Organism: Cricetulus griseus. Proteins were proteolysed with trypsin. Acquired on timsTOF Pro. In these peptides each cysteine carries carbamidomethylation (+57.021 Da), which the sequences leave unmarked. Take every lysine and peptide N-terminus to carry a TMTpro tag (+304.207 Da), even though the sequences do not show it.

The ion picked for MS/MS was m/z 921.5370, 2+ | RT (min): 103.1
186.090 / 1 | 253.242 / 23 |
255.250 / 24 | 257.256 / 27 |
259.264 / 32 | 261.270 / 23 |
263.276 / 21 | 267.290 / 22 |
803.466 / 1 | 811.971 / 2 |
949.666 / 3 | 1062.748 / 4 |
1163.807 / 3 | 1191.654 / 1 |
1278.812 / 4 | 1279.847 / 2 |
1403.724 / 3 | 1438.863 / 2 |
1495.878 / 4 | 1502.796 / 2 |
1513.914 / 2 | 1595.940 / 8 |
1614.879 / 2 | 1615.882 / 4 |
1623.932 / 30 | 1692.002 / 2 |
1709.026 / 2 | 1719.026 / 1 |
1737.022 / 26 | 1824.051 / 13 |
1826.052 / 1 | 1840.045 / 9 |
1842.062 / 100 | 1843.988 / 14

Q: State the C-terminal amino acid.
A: Serine, written S.

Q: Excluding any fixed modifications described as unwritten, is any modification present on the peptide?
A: No.

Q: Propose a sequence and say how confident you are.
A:
1. KIVITDCGQLS (99%)

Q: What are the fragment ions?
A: b9-H2O^2 803.466 | b3 949.666 | b4 1062.748 | b5 1163.807 | b6 1278.812 | b7 1438.863 | b8 1495.878 | a9 1595.940 | b9 1623.932 | a10 1709.026 | b10-H2O 1719.026 | b10 1737.022 | prec 1842.062

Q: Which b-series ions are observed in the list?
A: b3, b4, b5, b6, b7, b8, b9 and b10.

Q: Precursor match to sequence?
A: A theoretical m/z of 921.5362 puts the error at +0.9 ppm.